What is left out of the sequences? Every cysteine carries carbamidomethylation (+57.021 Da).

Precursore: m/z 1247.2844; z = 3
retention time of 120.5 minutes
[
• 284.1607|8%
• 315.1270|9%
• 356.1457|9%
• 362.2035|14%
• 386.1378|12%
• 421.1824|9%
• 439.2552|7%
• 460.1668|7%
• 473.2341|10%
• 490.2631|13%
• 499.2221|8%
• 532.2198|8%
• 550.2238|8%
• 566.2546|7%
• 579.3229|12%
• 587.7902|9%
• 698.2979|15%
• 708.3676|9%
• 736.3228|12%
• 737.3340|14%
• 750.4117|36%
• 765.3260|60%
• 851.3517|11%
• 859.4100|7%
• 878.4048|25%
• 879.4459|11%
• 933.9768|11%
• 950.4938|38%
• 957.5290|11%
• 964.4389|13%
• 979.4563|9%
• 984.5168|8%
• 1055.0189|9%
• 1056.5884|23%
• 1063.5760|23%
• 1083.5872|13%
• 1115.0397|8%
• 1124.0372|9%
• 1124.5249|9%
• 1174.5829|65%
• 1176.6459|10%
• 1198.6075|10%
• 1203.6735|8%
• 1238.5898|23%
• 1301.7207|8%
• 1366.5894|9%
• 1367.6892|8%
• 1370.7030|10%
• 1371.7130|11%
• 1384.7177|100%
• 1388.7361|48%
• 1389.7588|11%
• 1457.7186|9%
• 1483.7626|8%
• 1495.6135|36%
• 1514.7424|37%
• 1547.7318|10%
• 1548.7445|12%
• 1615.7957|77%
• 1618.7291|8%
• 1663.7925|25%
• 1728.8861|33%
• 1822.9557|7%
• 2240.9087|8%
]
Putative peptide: ISPVIYHFVFTNESNETDYVPLPIIDSVECNK - 0.90
Modified residues: only the fixed ones
Theoretical neutral mass: 3738.8127 Da
Mass error: +5.0 ppm
Matched intensity: 30%
Protein: Zinc finger TRAF-type-containing protein 1 (ZFTRAF1, P0DTL6)
Protein positions: 355-386
Protein's organism: Homo sapiens
Neutral mass: 3738.831 Da
Order not fixed by the main ion series: I1-F8, T11-Y19, P21-L22, P23-I24, S27-V28, C30-K32
Peak labels: 284.1607 (int(SPV)), 421.1824 (y3), 439.2552 (int(PIID)), 460.1668 (int(ESNE)), 532.2198 (y4-H2O), 550.2238 (y4), 587.7902 (y10++), 736.3228 (y6), 851.3517 (y7), 957.5290 (b8), 964.4389 (y8), 1056.5884 (b9), 1174.5829 (y10), 1203.6735 (b10), 1367.6892 (y12-NH3), 1384.7177 (y12), 1483.7626 (y13), 1663.7925 (y28-NH3++)

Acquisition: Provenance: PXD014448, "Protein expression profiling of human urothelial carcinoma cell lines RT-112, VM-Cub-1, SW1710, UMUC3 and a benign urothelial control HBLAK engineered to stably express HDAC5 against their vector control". Organism of origin: Homo sapiens. Conditions of this sample: strain: RT-112; material: cultured cells; genotype: HDAC5 overexpression (lentiviral); health: urothelial carcinoma; medium: DMEM GlutaMAX with 10% fetal calf serum. The digesting enzyme was trypsin. Peptides were fragmented with HCD and the spectra were recorded on Q Exactive.